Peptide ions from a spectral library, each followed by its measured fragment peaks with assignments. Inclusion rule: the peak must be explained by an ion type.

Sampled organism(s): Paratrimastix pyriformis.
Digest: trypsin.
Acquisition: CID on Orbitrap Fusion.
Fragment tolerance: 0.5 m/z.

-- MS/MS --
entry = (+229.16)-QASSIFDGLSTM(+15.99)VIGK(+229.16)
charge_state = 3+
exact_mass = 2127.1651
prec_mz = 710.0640
376.3:20 [y1]
377.4:5 [y1 isotope]
415.2:8 [y2-H2O]
433.3:83 [y2]
434.3:15 [y2 isotope]
518.3:8 [b8^2]
528.3:10 [y3-H2O]
546.3:53 [y3]
574.6:8 [b9^2]
618.5:12 [b10^2]
645.5:15 [y4]
646.4:5 [y4 isotope]
716.3:7 [b5]
733.6:58 [b12-H2O^2]
742.3:11 [b12^2]
783.4:9 [b13-H2O^2 or b13-NH3^2]
792.3:100 [b13^2]
839.6:6 [b14-H2O^2]
848.9:93 [b14^2]
877.3:28 [b15^2 or y15-H2O^2]
885.8:9 [y15^2]
893.6:4 [y6]
1035.6:4 [b8]
1148.7:20 [b9]
1149.7:16 [b9 isotope]
1235.7:5 [b10]
Confidence: 99%